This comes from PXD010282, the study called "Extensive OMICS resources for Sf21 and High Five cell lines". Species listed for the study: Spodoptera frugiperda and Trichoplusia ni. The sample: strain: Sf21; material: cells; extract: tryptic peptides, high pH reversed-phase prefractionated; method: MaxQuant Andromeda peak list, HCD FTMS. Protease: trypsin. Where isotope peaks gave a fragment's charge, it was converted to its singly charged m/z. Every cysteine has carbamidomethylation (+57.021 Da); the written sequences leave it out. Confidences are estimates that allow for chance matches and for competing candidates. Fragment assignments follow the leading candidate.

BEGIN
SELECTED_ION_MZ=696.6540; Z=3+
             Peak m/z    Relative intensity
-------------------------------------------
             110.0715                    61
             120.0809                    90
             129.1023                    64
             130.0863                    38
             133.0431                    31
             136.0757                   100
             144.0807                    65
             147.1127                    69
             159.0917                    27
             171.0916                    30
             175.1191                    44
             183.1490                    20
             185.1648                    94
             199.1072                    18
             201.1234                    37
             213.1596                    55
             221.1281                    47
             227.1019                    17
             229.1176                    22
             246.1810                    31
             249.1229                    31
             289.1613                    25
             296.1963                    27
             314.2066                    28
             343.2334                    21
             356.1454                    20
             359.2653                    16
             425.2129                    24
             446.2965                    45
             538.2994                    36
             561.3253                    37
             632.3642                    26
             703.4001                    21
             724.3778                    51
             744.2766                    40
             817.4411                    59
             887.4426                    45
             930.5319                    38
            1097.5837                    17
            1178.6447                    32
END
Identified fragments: y1 175.12, y3 425.21, y4 538.30, y5 724.38, y6 887.44, y8 1097.58, imm(C(cam)) 133.04, imm(Y) 136.08, imm(W) 159.09
Sequence: SDCQDAAKDPLYWISYR [90%]
Molecular formula: C92H134N24O30S
Monoisotopic mass: 2086.9418 Da
Precursor mass error: -0.8 ppm
Matched intensity: 23%
Bond coverage: 6 of 16
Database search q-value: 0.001
Measured neutral mass: 2086.940 Da